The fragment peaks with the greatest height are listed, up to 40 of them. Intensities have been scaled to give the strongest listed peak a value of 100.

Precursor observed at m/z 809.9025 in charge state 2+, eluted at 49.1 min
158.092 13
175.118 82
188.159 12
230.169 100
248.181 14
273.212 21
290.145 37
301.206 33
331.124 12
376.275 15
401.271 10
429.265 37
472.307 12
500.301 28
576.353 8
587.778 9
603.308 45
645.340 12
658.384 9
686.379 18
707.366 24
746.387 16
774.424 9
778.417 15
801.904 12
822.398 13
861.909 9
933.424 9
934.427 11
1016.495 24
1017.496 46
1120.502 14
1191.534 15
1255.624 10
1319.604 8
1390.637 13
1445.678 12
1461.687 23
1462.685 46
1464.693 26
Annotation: y1 at 175.118, y2 at 290.145, y5 at 603.308, y8 at 933.424, b1 at 301.206, b2 at 429.265, b3 at 500.301, b4 at 686.379, b7 at 1016.495, y1-NH3 at 158.092, a1 at 273.212, a2 at 401.271, a3 at 472.307, a4 at 658.384, internal-SQD at 331.124, intact tag at 230.169
Top hit: (tmt)-AQAWSQDIAEDR (very strong, 99%)
Modifications: a TMT 6/10/11-plex tag on the N-terminus
Molecular formula: C66[13C]4H108N19[15N]O24
Monoisotopic mass: 1617.7950 Da
Intensity explained: 56%
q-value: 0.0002
Taxon: Mus musculus
Measured neutral mass: 1617.790 Da
Order not shown by the fragments: S5-D7, I8-E10

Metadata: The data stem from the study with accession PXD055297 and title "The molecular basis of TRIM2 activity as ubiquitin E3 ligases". Species in the dataset: Homo sapiens and Mus musculus. The sample: method: TMT isobaric labelling, high pH reversed-phase fractionation, nanoLC-MS/MS DDA; fraction: fraction 7. The digestion used trypsin. These are HCD spectra.